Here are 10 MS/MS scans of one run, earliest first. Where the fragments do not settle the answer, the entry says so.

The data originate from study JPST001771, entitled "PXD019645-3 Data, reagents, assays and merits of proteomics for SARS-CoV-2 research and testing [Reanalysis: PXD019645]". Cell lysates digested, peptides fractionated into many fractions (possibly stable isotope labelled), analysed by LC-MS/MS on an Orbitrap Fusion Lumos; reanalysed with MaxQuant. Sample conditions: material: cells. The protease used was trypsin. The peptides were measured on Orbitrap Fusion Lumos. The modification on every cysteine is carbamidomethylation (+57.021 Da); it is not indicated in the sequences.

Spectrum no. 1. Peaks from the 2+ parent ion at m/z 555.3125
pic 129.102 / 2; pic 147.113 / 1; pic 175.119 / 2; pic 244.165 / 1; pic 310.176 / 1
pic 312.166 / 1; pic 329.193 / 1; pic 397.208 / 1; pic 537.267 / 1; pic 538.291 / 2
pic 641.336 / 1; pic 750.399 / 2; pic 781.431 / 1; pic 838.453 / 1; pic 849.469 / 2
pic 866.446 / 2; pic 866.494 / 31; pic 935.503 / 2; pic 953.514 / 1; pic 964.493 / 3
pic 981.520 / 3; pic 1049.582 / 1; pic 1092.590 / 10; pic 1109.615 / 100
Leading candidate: KDVGRPQPGR
Confidence: very likely
Not ruled out: nothing close
Theoretical neutral mass: 1108.6101 Da
Bond coverage: 4 of 9
Fragment ions: 175.119 y(1) | 312.166 y(3)-NH3 | 329.193 y(3) | 750.399 y(7)-NH3 | 781.431 b(7) | 849.469 y(8)-NH3 | 866.494 y(8) | 935.503 b(9) | 964.493 y(9)-NH3 | 981.520 y(9) | 1109.615 precursor

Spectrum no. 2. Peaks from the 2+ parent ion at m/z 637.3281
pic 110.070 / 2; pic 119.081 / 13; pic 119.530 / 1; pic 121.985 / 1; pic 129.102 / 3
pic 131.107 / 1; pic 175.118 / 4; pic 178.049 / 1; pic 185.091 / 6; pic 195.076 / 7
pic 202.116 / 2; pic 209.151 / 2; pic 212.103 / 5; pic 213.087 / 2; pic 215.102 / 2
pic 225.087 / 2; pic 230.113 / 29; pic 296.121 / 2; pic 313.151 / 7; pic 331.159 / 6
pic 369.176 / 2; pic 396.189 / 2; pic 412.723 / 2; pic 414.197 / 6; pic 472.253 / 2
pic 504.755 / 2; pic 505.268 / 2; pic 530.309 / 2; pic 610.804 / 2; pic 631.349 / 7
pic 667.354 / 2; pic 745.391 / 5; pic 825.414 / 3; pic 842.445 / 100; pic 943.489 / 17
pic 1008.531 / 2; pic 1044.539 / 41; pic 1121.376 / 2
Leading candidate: TQTTPNGSLQAR
Confidence: near certain
Not ruled out: nothing close
Theoretical neutral mass: 1272.6422 Da
Bond coverage: 6 of 11
Fragment ions: 175.118 y(1) | 202.116 a(2) | 212.103 b(2)-H2O | 213.087 b(2)-NH3 | 230.113 b(2) | 313.151 b(3)-H2O | 331.159 b(3) | 412.723 y(8)-H2O++ | 414.197 b(4)-H2O | 472.253 y(9)++ | 631.349 y(6) | 745.391 y(7) | 825.414 y(8)-NH3 | 842.445 y(8) | 943.489 y(9) | 1044.539 y(10)

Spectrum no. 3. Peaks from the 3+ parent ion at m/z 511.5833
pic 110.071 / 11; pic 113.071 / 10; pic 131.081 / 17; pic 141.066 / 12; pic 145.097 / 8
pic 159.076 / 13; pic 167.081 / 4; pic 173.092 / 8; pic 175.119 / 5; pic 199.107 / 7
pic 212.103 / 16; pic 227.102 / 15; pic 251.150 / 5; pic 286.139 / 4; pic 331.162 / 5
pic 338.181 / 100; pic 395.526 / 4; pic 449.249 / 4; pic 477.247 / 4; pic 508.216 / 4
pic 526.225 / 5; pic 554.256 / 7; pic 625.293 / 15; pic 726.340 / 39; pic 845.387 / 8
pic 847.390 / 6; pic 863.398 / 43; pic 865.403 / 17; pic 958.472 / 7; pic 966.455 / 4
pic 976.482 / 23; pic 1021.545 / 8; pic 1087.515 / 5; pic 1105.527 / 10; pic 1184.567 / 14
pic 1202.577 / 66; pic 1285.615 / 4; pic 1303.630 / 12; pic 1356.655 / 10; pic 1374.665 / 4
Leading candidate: GTATPELHTATDYR
Confidence: near certain
Not ruled out: nothing close
Theoretical neutral mass: 1531.7267 Da
Bond coverage: 11 of 13
Fragment ions: 110.071 H immonium | 131.081 a(2) | 141.066 b(2)-H2O | 145.097 internal-TA-CO | 159.076 b(2) | 173.092 internal-TA | 175.119 y(1) | 199.107 internal-TP | 212.103 b(3)-H2O | 227.102 internal-PE | 251.150 internal-LH | 331.162 b(4) | 338.181 y(2) | 477.247 internal-PELH | 554.256 y(4) | 625.293 y(5) | 726.340 y(6) | 845.387 y(7)-H2O | 863.398 y(7) | 958.472 y(8)-H2O | 976.482 y(8) | 1087.515 y(9)-H2O | 1105.527 y(9) | 1184.567 y(10)-H2O | 1202.577 y(10) | 1285.615 y(11)-H2O | 1303.630 y(11) | 1356.655 y(12)-H2O | 1374.665 y(12)

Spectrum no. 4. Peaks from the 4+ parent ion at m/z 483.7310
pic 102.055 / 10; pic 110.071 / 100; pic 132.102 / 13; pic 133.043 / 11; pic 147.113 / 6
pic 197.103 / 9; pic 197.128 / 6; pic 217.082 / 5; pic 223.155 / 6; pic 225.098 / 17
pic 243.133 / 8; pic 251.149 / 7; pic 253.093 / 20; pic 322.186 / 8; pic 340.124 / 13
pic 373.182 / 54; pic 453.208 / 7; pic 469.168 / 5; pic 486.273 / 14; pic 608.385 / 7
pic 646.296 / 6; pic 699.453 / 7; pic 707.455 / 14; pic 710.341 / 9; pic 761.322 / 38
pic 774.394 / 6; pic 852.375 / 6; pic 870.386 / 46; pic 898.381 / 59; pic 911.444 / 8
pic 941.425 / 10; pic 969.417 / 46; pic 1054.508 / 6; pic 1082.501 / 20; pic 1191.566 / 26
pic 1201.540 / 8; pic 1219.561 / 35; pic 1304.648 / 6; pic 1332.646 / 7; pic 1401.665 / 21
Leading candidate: RTDLCDHALHISHDEL
Confidence: near certain
Not ruled out: nothing close
Theoretical neutral mass: 1930.8956 Da
Bond coverage: 10 of 15
Fragment ions: 102.055 E immonium | 110.071 H immonium | 132.102 y(1) | 133.043 C(cam) immonium | 197.103 internal-SH-CO | 217.082 internal-TD | 223.155 internal-LH-CO | 225.098 internal-SH | 243.133 y(2)-H2O | 251.149 internal-LH | 253.093 internal-DH | 322.186 internal-HAL | 340.124 internal-SHD | 373.182 b(3) | 453.208 internal-ISHD | 469.168 internal-SHDE | 646.296 b(5) | 710.341 b(12)++ | 761.322 b(6) | 870.386 a(7) | 898.381 b(7) | 941.425 a(8) | 969.417 b(8) | 1054.508 a(9) | 1082.501 b(9) | 1191.566 a(10) | 1201.540 b(10)-H2O | 1219.561 b(10) | 1304.648 a(11) | 1332.646 b(11) | 1401.665 b(12)-H2O

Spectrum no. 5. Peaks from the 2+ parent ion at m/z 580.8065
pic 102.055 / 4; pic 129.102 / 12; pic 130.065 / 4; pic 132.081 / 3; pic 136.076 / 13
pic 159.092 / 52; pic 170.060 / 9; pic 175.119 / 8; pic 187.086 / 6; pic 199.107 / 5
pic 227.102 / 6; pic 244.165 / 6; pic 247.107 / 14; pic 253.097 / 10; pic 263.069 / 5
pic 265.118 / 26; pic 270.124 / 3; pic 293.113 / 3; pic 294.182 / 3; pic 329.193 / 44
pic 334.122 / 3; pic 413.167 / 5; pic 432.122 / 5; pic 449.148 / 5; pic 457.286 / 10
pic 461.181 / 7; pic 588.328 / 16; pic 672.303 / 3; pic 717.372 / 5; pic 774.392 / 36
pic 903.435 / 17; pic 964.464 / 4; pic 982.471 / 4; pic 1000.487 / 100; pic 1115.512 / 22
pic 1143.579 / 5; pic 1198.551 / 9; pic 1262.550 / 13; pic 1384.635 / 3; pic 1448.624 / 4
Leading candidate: RDELPVFER
Confidence: toss-up
Not ruled out: nothing close
Fragment ions: 102.055 E immonium | 175.119 y(1)

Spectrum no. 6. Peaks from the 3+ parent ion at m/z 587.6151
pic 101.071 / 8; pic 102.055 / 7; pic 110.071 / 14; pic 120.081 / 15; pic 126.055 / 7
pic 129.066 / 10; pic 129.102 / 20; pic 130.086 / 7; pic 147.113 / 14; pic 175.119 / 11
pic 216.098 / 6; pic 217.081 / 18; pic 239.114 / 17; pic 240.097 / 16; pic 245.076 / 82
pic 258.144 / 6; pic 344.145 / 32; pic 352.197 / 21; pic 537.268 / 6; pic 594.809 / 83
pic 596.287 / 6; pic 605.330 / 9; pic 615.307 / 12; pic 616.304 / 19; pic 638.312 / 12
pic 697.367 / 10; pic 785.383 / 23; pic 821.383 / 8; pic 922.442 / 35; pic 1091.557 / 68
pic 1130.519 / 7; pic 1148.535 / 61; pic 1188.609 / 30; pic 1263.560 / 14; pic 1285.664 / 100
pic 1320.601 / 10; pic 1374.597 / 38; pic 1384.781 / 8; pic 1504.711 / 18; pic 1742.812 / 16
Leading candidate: QQLQDPEHFTNFEK
Confidence: near certain
Not ruled out: nothing close
Theoretical neutral mass: 1759.8166 Da
Bond coverage: 8 of 13
Fragment ions: 101.071 a(1) | 102.055 E immonium | 110.071 H immonium | 120.081 F immonium | 129.102 y(1)-H2O | 130.086 y(1)-NH3 | 147.113 y(1) | 239.114 b(2)-H2O | 240.097 b(2)-NH3 | 258.144 y(2)-H2O | 352.197 b(3)-H2O | 537.268 y(4) | 638.312 y(5) | 785.383 y(6) | 821.383 b(7)-H2O | 922.442 y(7) | 1130.519 y(9)-H2O | 1148.535 y(9) | 1263.560 y(10) | 1320.601 b(11)-H2O | 1374.597 y(11)-NH3 | 1504.711 y(12)

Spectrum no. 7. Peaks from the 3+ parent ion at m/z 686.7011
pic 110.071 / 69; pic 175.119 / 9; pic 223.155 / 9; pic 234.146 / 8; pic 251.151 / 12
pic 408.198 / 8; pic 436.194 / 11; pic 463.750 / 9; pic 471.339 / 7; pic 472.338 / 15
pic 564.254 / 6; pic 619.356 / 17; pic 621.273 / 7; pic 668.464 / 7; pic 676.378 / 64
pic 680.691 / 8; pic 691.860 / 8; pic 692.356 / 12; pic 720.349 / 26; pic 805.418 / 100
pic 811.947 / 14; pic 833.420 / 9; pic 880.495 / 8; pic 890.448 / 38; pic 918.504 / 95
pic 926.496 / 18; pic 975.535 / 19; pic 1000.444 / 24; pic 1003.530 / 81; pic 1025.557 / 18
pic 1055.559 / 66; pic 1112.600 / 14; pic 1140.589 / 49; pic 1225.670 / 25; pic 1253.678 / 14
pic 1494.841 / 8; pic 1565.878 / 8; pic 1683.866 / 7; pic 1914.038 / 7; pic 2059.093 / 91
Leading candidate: SGGPHGAGVLGLHLEGPFISR
Confidence: near certain
Not ruled out: nothing close
Theoretical neutral mass: 2057.0807 Da
Bond coverage: 16 of 20
Fragment ions: 110.071 H immonium | 175.119 y(1) | 223.155 internal-LH-CO | 251.151 internal-LH | 408.198 a(5) | 436.194 b(5) | 564.254 b(7) | 619.356 y(5) | 621.273 b(8) | 676.378 y(6) | 680.691 precursor-H2O+++ | 691.860 b(15)++ | 692.356 b(15)++ 13C | 720.349 b(9) | 805.418 y(7) | 811.947 y(16)++ | 833.420 b(10) | 880.495 y(17)++ | 890.448 b(11) | 918.504 y(8) | 975.535 a(12) | 1003.530 b(12) | 1055.559 y(9) | 1112.600 a(13) | 1140.589 b(13) | 1225.670 y(11) | 1253.678 b(14) | 1494.841 y(14) | 1565.878 y(15) | 1683.866 b(18) | 1914.038 y(19)

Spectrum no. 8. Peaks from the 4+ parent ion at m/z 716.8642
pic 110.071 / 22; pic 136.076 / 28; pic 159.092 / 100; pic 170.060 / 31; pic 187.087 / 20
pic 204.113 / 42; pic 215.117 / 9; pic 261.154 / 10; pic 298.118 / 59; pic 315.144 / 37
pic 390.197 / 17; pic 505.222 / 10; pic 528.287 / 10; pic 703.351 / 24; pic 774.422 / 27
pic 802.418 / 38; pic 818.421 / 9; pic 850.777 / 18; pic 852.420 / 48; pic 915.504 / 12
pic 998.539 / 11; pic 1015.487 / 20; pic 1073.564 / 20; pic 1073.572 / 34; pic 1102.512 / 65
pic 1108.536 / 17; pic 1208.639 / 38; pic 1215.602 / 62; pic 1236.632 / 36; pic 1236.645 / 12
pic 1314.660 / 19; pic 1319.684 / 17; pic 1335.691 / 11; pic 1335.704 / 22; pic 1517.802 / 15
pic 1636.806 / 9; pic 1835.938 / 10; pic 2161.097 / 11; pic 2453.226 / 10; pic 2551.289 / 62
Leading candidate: WQPPLSHNGVLTGYVLSYHPLDEGGK
Confidence: very likely
Not ruled out: nothing close
Theoretical neutral mass: 2863.4293 Da
Bond coverage: 10 of 25
Fragment ions: 110.071 H immonium | 136.076 Y immonium | 159.092 W immonium | 187.087 y(4)-NH3++ | 261.154 y(3) | 298.118 b(2)-NH3 | 315.144 b(2) | 390.197 y(4) | 505.222 y(5) | 818.421 y(23)+++ | 850.777 y(24)+++ | 852.420 y(8) | 1015.487 y(9) | 1102.512 y(10) | 1215.602 y(11) | 1314.660 y(12) | 2453.226 y(23)

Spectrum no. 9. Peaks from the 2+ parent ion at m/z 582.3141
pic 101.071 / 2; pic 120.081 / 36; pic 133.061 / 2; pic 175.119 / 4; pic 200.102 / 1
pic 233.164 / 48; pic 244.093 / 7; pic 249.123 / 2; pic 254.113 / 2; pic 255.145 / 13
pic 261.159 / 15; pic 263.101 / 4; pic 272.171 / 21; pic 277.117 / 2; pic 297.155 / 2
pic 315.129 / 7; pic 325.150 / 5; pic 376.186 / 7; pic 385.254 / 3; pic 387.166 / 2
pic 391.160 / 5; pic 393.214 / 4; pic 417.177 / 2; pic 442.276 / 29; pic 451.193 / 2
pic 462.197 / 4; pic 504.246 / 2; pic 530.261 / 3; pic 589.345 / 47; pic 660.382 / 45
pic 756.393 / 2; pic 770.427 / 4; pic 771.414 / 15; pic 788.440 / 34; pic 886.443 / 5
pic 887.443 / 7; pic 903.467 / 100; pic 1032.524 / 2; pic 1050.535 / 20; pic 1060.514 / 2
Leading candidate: LFDQAFGLPR
Confidence: near certain
Not ruled out: nothing close
Theoretical neutral mass: 1162.6135 Da
Bond coverage: 9 of 9
Fragment ions: 101.071 Q immonium | 120.081 F immonium | 175.119 y(1) | 200.102 internal-QA | 233.164 a(2) | 244.093 internal-DQ | 255.145 y(2)-NH3 | 261.159 b(2) | 263.101 internal-FD | 272.171 y(2) | 315.129 internal-DQA | 376.186 b(3) | 385.254 y(3) | 391.160 internal-FDQ | 442.276 y(4) | 462.197 internal-FDQA | 504.246 b(4) | 589.345 y(5) | 660.382 y(6) | 771.414 y(7)-NH3 | 788.440 y(7) | 886.443 y(8)-NH3 | 903.467 y(8) | 1032.524 y(9)-H2O | 1050.535 y(9)

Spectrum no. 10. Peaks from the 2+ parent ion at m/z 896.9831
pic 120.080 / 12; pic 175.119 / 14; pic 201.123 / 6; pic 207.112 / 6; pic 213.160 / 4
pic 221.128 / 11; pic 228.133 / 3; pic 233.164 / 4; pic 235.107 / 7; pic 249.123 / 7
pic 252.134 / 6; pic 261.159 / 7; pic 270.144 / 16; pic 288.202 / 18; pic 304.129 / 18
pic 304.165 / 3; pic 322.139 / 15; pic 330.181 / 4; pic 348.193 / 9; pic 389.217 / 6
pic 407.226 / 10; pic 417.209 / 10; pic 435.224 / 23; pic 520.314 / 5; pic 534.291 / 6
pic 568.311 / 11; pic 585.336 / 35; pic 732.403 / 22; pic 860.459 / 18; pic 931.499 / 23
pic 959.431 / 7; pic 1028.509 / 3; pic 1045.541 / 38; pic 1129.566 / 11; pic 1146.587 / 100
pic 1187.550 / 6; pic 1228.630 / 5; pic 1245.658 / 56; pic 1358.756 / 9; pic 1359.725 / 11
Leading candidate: ISSFLVTNAQFPAEIR
Confidence: near certain
Not ruled out: nothing close
Theoretical neutral mass: 1791.9519 Da
Bond coverage: 11 of 15
Fragment ions: 120.080 F immonium | 175.119 y(1) | 201.123 b(2) | 207.112 internal-SF-CO | 213.160 internal-LV | 233.164 internal-FL-CO | 235.107 internal-SF | 261.159 internal-FL | 270.144 b(3)-H2O | 288.202 y(2) | 304.129 internal-SSF-H2O | 322.139 internal-SSF | 330.181 internal-SFL-H2O | 348.193 internal-SFL | 407.226 a(4) | 417.209 b(4)-H2O | 435.224 b(4) | 568.311 y(5)-NH3 | 585.336 y(5) | 732.403 y(6) | 860.459 y(7) | 931.499 y(8) | 1028.509 y(9)-NH3 | 1045.541 y(9) | 1129.566 y(10)-NH3 | 1146.587 y(10) | 1228.630 y(11)-NH3 | 1245.658 y(11)